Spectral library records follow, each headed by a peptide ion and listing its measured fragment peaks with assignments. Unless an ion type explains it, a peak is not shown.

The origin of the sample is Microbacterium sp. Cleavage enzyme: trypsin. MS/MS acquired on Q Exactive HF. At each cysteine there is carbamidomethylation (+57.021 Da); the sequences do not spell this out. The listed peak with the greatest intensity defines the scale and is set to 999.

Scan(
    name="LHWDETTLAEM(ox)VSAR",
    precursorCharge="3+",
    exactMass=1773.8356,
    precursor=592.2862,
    msms=[
    (158.0927, 143, "y(1)-NH3+"),
    (159.0917, 145, "imm. W"),
    (173.0923, 345, "internal AE-CO"),
    (175.1194, 787, "y(1)+"),
    (201.0879, 173, "internal AE"),
    (229.1313, 104, "y(2)-NH3+"),
    (246.1576, 301, "y(2)+"),
    (251.1503, 930, "b(2)+"),
    (316.1633, 176, "y(3)-NH3+"),
    (333.1887, 950, "y(3)+"),
    (348.1216, 111, "internal AEM(ox)"),
    (432.2572, 916, "y(4)+"),
    (437.2319, 139, "b(3)+"),
    (515.2955, 566, "y(5)-CH4SO+"),
    (579.2925, 799, "y(5)+"),
    (644.3375, 799, "y(6)-CH4SO+"),
    (681.2996, 421, "b(5)+"),
    (708.3344, 639, "y(6)+"),
    (715.3759, 999, "y(7)-CH4SO+"),
    (764.3387, 181, "b(6)-H2O+"),
    (779.3708, 905, "y(7)+"),
    (782.3469, 179, "b(6)+"),
    (865.3907, 626, "b(7)-H2O+"),
    (883.3955, 522, "b(7)+"),
    (996.4741, 159, "b(8)+")
]
)
Match probability: 99%

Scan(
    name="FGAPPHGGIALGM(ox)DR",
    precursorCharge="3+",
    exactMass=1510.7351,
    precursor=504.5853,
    msms=[
    (110.0715, 247, "imm. H"),
    (112.0872, 19, "imm. R-NH3"),
    (120.0809, 999, "imm. F"),
    (158.0922, 25, "y(1)-NH3+"),
    (175.1187, 193, "y(1)+"),
    (177.1022, 125, "a(2)+"),
    (205.0970, 306, "b(2)+"),
    (226.1180, 20, "internal GAP"),
    (228.1340, 171, "internal GGI"),
    (276.1345, 22, "b(3)+"),
    (299.1720, 27, "internal GGIA"),
    (494.2003, 82, "y(4)+"),
    (521.7620, 10, "y(10)++"),
    (543.2904, 21, "y(5)-CH4SO+"),
    (559.2977, 22, "internal PPHGGI"),
    (586.8121, 31, "y(12)-CH4SO++"),
    (607.2949, 33, "b(6)+"),
    (614.3208, 41, "y(6)-CH4SO+"),
    (618.8127, 51, "y(12)++"),
    (678.3260, 36, "y(6)+"),
    (834.4410, 11, "b(9)+"),
    (841.4517, 71, "y(9)-CH4SO+"),
    (848.4341, 24, "y(8)+"),
    (905.4539, 72, "b(10)+"),
    (1075.5605, 49, "b(12)+"),
    (1139.5608, 38, "y(11)+")
]
)
Match probability: 99%

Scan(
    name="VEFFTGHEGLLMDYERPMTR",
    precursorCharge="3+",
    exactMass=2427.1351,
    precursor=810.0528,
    msms=[
    (167.0932, 22, "internal GH-CO"),
    (175.1192, 257, "y(1)+"),
    (195.0879, 74, "internal GH"),
    (201.1234, 628, "a(2)+"),
    (229.1183, 999, "b(2)+"),
    (231.1136, 33, "internal FT-H2O"),
    (249.1233, 125, "internal FT"),
    (267.1110, 35, "internal HE"),
    (267.1493, 231, "internal FF-CO"),
    (277.1182, 75, "internal EF"),
    (295.1440, 96, "internal FF"),
    (296.1365, 34, "internal TGH"),
    (300.1578, 23, "internal EGL"),
    (376.1850, 271, "b(3)+"),
    (378.1824, 43, "internal FFT-H2O"),
    (396.1916, 29, "internal FFT"),
    (425.1796, 35, "internal TGHE"),
    (476.7396, 25, "y(7)++"),
    (504.2600, 173, "y(4)+"),
    (660.3589, 26, "y(5)+"),
    (741.3644, 25, "y(12)++"),
    (741.8696, 34, "y(12)++ isotope"),
    (805.8877, 26, "y(13)++"),
    (874.4304, 24, "y(14)++"),
    (902.9228, 69, "y(15)++"),
    (935.4503, 35, "y(7)-NH3+"),
    (952.4698, 129, "y(7)+"),
    (953.4562, 123, "y(16)++"),
    (1018.4722, 27, "y(17)-NH3++"),
    (1050.4585, 36, "y(8)-NH3+"),
    (1181.5131, 40, "y(9)-NH3+")
]
)
Match probability: 99%